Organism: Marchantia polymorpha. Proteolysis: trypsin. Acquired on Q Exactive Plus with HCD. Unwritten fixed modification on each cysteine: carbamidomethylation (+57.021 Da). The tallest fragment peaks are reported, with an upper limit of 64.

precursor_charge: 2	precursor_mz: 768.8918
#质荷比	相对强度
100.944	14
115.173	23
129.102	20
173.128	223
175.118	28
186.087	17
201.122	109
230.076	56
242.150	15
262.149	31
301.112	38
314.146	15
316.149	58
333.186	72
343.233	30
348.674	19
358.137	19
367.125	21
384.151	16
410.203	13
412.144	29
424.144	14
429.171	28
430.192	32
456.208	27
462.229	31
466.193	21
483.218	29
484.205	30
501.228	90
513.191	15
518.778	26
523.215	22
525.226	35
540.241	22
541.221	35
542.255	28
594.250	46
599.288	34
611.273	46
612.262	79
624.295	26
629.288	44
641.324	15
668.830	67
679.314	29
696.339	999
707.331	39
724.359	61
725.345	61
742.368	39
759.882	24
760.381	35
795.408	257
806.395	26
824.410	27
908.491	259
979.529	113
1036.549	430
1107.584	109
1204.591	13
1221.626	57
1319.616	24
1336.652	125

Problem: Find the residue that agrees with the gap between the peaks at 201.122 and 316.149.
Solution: The spacing of 115.027 matches aspartate (D), whose residue mass is 115.027.

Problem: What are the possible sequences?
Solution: TVDNAGALVPHEASR
Reliability: 99%

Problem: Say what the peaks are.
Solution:
- 175.118: y(1)
- 262.149: y(2)
- 333.186: y(3)
- 462.229: y(4)
- 599.288: y(5)
- 696.339: y(6)
- 795.408: y(7)
- 908.491: y(8)
- 979.529: y(9)
- 1036.549: y(10)
- 518.778: y(10)^2
- 1107.584: y(11)
- 1221.626: y(12)
- 1336.652: y(13)
- 668.830: y(13)^2
- 201.122: b(2)
- 316.149: b(3)
- 430.192: b(4)
- 501.228: b(5)
- 629.288: b(7)
- 742.368: b(8)
- 1204.591: b(12)
- 679.314: y(6)-17
- 483.218: b(5)-18
- 484.205: b(5)-17
- 540.241: b(6)-18
- 541.221: b(6)-17
- 611.273: b(7)-18
- 612.262: b(7)-17
- 724.359: b(8)-18
- 725.345: b(8)-17
- 824.410: b(9)-17
- 173.128: a(2)
- 759.882: precursor-18^2
- 760.381: precursor-17^2
- 186.087: internal NA
- 230.076: internal DN
- 242.150: internal GAL
- 301.112: internal DNA
- 314.146: internal NAGA
- 358.137: internal DNAG